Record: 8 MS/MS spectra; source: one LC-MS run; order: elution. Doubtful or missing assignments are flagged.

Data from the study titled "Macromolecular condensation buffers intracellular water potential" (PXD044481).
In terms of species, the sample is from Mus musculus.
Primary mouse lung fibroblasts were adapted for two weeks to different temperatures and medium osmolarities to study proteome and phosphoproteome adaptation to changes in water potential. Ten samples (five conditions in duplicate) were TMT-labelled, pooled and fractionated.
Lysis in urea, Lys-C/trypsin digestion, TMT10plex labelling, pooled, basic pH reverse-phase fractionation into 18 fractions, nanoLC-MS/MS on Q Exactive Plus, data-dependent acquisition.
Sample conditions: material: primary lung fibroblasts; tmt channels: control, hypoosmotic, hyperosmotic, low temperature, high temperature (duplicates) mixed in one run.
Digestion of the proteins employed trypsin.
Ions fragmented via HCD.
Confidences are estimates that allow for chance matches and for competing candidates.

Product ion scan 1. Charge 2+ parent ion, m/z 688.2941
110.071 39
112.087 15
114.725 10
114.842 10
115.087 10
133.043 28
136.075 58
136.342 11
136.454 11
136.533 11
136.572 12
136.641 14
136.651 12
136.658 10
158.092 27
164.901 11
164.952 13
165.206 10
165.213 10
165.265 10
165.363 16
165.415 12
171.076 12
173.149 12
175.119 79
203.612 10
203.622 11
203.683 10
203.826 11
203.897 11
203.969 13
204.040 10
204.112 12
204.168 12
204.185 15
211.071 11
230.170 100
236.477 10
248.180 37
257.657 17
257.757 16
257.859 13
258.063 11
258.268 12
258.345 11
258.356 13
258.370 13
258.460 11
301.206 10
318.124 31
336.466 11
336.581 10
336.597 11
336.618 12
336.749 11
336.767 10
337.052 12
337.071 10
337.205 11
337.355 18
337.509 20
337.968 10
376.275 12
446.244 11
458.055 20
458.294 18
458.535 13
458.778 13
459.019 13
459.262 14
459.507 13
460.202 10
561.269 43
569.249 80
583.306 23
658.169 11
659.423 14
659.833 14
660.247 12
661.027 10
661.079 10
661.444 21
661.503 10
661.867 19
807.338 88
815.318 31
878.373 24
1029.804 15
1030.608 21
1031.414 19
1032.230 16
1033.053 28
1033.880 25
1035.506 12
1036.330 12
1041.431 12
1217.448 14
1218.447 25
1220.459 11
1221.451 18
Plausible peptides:
1) (+229.16)-SEDMDAYC(+57.02)R [near certain]
Mods: a TMT 6/10/11-plex tag on the N-terminus and carbamidomethylation on C8
Precursor error: -0.8 ppm
From protein: Integrin beta-1 (Itgb1, P09055)
Location: 509-517
Matched peaks:
230.170	tag ion
807.338	b5
569.249	y4
175.119	y1
136.075	imm Y
561.269	b3
318.124	y2-NH3
815.318	y6
133.043	imm C(cam)
158.092	y1-NH3
878.373	b6
112.087	imm R-NH3
1041.431	b7
446.244	b2

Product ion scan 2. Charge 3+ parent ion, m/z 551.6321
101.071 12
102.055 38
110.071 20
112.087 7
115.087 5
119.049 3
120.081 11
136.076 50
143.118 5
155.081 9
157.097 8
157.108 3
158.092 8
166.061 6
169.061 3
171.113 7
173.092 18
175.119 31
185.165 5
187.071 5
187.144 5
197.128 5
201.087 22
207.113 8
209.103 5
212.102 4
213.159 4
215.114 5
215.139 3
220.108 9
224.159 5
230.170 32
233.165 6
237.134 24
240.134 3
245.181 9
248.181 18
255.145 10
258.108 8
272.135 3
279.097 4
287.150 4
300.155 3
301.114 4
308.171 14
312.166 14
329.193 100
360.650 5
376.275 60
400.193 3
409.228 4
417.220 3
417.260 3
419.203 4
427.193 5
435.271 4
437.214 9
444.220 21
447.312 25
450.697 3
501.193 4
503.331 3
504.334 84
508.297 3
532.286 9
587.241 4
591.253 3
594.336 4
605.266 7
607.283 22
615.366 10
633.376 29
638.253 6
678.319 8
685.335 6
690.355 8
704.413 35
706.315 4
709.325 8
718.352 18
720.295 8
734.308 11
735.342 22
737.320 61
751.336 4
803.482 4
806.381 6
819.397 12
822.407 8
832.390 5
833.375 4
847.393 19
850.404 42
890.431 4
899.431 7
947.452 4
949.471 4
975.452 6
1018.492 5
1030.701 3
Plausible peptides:
1) VHAENGELVAEGAK(+229.16) [near certain]
Mods: a TMT 6/10/11-plex tag on K14
Precursor error: +0.7 ppm
From protein: Dihydropyrimidinase-related protein 5 (Dpysl5, Q9EQF6)
Location: 190-203
Matched peaks:
504.334	y3
737.320	b7
376.275	y1
850.404	b8
102.055	imm E
704.413	y5
230.170	tag ion
633.376	y4
447.312	y2
237.134	b2
110.071	imm H
308.171	b3
615.366	y4-H2O
437.214	b4
822.407	a8
258.108	AEG internal
720.295	b7-NH3
709.325	a7
224.159	y2^2
360.650	b7-NH3^2
832.390	b8-H2O
949.471	b9
419.203	b4-H2O
301.114	ENG internal
833.375	b8-NH3
803.482	y6
591.253	b6-NH3
300.155	GEL internal

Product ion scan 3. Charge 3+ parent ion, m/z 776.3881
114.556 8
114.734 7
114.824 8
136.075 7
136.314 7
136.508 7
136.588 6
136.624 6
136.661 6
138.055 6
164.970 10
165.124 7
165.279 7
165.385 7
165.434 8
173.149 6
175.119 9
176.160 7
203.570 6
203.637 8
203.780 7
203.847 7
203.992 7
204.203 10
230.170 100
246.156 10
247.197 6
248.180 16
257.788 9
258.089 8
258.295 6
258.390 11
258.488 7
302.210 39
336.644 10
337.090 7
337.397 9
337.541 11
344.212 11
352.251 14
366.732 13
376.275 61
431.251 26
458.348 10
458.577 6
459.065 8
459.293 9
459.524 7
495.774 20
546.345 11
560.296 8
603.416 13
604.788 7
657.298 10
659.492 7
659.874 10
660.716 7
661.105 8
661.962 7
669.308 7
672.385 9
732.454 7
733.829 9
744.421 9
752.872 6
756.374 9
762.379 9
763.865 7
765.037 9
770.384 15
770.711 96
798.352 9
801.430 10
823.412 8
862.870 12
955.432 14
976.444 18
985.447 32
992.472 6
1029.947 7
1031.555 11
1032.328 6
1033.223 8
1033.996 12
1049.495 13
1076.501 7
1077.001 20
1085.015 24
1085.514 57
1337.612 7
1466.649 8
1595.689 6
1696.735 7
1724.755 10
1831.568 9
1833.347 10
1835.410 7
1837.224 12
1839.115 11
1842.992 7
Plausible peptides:
1) (+229.16)-NSLQEQQEEEEEARK(+229.16) plus a sodium ion in place of a proton (+21.982 Da), site not determined [very likely]
From protein: Myosin-10 (Myh10, Q61879)
Location: 1346-1360
Matched peaks:
230.170	tag ion
770.711	parent-NH3^3
376.275	y1
302.210	y3^2
495.774	y6^2
976.444	b14^2
770.384	parent-H2O^3
366.732	y4^2
603.416	y3
344.212	b1
1724.755	b12
801.430	b5
672.385	b4
1466.649	b10
560.296	y7^2
1696.735	a12
1337.612	b9
763.865	y10^2
732.454	y4
1595.689	b11
992.472	y14^2

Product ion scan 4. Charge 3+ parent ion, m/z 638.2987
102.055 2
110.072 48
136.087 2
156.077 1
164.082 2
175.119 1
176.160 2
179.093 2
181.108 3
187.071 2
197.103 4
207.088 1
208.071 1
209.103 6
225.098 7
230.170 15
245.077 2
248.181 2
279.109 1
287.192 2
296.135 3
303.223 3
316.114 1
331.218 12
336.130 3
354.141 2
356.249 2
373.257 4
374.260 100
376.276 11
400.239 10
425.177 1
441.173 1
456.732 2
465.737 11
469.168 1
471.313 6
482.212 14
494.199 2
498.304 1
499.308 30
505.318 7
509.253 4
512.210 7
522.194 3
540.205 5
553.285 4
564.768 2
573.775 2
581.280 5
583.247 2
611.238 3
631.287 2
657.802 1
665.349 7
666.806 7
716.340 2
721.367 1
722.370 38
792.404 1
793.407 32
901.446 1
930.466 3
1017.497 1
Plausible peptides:
1) (+229.16)-TC(+47.98)VADESHAGC(+57.02)EK(+229.16) [very likely]
Mods: a TMT 6/10/11-plex tag on the N-terminus, trioxidation on C2, carbamidomethylation on C11 and a TMT 6/10/11-plex tag on K13
Precursor error: +1.8 ppm
From protein: Albumin (ALB, P02769)
Location: 76-88
Matched peaks:
110.072	imm H
722.370	y4
793.407	y5
230.170	tag ion
482.212	b2
331.218	b1
465.737	y6^2
376.276	y1
225.098	SH internal
666.806	y10^2
665.349	y3
505.318	y2
209.103	HA internal
581.280	b3
509.253	y7^2
553.285	a3
197.103	SH-CO internal
303.223	a1
336.130	ESH-H2O internal
930.466	y6
181.108	HA-CO internal
296.135	SHA internal
354.141	ESH internal
187.071	AD internal
631.287	y9^2
564.768	y8-H2O^2
716.340	y11^2
573.775	y8^2
102.055	imm E
245.077	DE internal
456.732	y6-H2O^2
207.088	SH-H2O internal
657.802	y10-H2O^2
469.168	DESH internal
1017.497	y7
425.177	ESHA internal
316.114	ADE internal

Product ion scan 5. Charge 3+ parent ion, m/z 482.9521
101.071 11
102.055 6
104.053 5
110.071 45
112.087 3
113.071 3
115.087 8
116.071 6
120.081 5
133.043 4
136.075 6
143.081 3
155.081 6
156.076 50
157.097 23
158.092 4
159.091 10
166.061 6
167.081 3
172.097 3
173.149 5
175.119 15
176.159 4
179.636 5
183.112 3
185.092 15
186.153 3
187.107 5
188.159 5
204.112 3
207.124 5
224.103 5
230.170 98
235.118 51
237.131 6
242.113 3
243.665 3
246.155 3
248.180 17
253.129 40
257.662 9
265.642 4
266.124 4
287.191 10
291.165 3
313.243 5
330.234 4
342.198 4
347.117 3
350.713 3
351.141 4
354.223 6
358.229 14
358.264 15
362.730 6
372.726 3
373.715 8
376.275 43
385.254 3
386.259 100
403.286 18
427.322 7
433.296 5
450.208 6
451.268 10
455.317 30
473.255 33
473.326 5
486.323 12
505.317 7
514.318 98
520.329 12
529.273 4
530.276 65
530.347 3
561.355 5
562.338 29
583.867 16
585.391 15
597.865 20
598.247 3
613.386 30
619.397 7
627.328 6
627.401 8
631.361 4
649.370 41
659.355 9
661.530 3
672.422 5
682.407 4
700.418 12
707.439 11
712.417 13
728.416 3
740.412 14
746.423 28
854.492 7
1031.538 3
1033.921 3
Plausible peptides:
1) (+229.16)-QDGPLPK(+229.16)PH [near certain]
Mods: a TMT 6/10/11-plex tag on the N-terminus and a TMT 6/10/11-plex tag on K7
Precursor error: -3.6 ppm
From protein: Vesicle-associated membrane protein-associated protein A (Vapa, Q9WV55)
Location: 155-163
Matched peaks:
230.170	tag ion
530.276	b3
235.118	y2-H2O
156.076	y1
110.071	imm H
253.129	y2
473.255	b2
597.865	b7^2
358.229	b1
740.412	b5
712.417	a5
707.439	y4
101.071	imm Q
354.223	y4^2
627.328	b4
330.234	a1

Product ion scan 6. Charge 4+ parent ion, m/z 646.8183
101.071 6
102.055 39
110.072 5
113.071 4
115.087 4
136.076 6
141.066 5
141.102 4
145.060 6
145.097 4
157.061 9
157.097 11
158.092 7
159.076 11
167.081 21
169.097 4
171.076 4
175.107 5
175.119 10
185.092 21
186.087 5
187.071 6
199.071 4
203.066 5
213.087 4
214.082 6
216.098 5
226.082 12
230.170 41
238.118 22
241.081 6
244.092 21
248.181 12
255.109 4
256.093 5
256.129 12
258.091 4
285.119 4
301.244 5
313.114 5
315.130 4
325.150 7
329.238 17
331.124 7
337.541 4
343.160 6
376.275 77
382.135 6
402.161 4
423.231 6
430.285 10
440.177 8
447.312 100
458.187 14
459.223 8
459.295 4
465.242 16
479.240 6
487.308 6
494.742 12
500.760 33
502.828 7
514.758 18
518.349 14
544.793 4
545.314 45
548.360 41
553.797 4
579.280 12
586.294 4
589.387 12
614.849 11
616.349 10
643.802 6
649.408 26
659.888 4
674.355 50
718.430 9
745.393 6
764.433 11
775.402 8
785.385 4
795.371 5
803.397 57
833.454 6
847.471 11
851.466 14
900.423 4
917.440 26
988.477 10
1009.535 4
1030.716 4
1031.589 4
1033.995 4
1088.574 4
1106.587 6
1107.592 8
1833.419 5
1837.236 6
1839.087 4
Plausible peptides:
1) (+229.16)-VTDEENASSGADAPSASDTTAK(+229.16) via the M+2 peak [near certain]
Mods: a TMT 6/10/11-plex tag on the N-terminus and a TMT 6/10/11-plex tag on K22
From protein: E3 SUMO-protein ligase RanBP2 (Ranbp2, Q9ERU9)
Location: 2028-2049
Matched peaks:
447.312	y2
376.275	y1
803.397	b5
674.355	b4
545.314	b3
230.170	tag ion
548.360	y3
102.055	imm E
917.440	b6
649.408	y4
238.118	APS-H2O internal
167.081	PS-H2O internal
244.092	EN internal
185.092	PS internal
329.238	b1
458.187	PSASD internal
851.466	y6
226.082	EN-H2O internal
256.129	APS internal
764.433	y5
157.097	PS-CO internal
159.076	AS internal
988.477	b7
430.285	b2
775.402	a5
1107.592	y9 13C
331.124	SGAD internal
158.092	NA-CO internal
145.060	SG internal
187.071	AD internal
1106.587	y9
343.160	PSAS internal
833.454	y6-H2O
141.066	AS-H2O internal
203.066	SD internal
301.244	a1
186.087	NA internal
216.098	SGA internal
1009.535	y8
141.102	AP-CO internal
553.797	y9^2
315.130	ENA internal
1088.574	y9-H2O
544.793	y9-H2O^2
169.097	AP internal
402.161	ENAS internal
785.385	b5-H2O

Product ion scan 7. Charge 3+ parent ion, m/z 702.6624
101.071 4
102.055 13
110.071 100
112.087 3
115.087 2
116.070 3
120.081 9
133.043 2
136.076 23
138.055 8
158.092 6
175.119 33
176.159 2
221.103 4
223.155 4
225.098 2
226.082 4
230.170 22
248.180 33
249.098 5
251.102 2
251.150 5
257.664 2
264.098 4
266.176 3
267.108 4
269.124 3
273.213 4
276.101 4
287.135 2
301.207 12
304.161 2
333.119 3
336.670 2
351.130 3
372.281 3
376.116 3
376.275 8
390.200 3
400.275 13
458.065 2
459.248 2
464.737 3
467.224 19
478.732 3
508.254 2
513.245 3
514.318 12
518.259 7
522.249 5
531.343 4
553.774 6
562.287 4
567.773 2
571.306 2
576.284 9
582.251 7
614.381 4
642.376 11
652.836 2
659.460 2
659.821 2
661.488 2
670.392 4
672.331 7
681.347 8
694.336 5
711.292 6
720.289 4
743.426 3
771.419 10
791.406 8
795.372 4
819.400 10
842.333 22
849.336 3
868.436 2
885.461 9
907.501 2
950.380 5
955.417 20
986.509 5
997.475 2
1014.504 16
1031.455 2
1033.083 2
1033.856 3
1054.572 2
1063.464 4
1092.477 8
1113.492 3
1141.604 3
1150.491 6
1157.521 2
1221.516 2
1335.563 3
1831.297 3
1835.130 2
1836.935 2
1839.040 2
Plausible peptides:
1) (+229.16)-AVNQENEHLMEDYER [near certain]
Mods: a TMT 6/10/11-plex tag on the N-terminus
Precursor error: -1.6 ppm
From protein: Alpha-actinin-4 (Actn4, P57780)
Location: 287-301
Matched peaks:
110.071	imm H
175.119	y1
136.076	imm Y
842.333	y6
230.170	tag ion
955.417	y7
467.224	y3
1014.504	b7
400.275	b2
102.055	imm E
514.318	b3
301.207	b1
642.376	b4
771.419	b5
576.284	b8^2
885.461	b6
1092.477	y8
582.251	y4
711.292	y5
158.092	y1-NH3
251.150	HL internal
986.509	a7
249.098	EH-H2O internal
101.071	imm Q
223.155	HL-CO internal
614.381	a4
273.213	a1
267.108	EH internal
112.087	imm R-NH3
376.116	MED internal
1335.563	y10
743.426	a5
372.281	a2
304.161	y2
287.135	y2-NH3
567.773	b8-NH3^2
1221.516	y9
868.436	b6-NH3
997.475	b7-NH3

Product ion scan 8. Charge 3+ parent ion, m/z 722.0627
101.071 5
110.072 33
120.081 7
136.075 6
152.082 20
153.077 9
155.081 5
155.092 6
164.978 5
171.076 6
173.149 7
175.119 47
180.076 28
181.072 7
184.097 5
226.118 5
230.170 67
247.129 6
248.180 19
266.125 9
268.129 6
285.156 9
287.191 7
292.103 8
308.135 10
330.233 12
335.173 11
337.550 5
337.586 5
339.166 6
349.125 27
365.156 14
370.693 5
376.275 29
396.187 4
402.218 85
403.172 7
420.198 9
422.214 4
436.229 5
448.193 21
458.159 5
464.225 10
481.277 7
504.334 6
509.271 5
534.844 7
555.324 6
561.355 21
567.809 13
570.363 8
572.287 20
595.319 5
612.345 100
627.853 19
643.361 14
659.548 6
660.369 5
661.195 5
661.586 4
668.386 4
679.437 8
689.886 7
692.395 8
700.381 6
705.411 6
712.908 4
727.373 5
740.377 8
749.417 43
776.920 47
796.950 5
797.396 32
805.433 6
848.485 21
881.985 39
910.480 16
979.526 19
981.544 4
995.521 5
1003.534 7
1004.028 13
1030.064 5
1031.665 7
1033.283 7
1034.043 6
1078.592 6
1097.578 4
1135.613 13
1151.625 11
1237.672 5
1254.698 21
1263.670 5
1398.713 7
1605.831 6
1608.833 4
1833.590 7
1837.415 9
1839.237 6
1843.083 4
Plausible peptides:
1) (+229.16)-GDP(+15.99)GPAGLP(+15.99)GK(+229.16)DGPP(+15.99)GLR [likely]
Matched peaks:
612.345	y6
402.218	b2
230.170	tag ion
175.119	y1
776.920	b12^2
881.985	y16^2
797.396	b7
1254.698	y10
572.287	b4
627.853	y10^2
910.480	b8
643.361	P(+15.99)GK(+229.16)D internal
740.377	b6
287.191	b1
339.166	P(+15.99)GPA internal
555.324	y5
268.129	P(+15.99)GP internal
700.381	P(+15.99)GK(+229.16)DG internal
805.433	b13^2
727.373	y7
1237.672	y10-NH3
509.271	P(+15.99)GPAGL internal
796.950	y14^2
595.319	y6-NH3
226.118	GPA internal
396.187	P(+15.99)GPAG internal
712.908	y12^2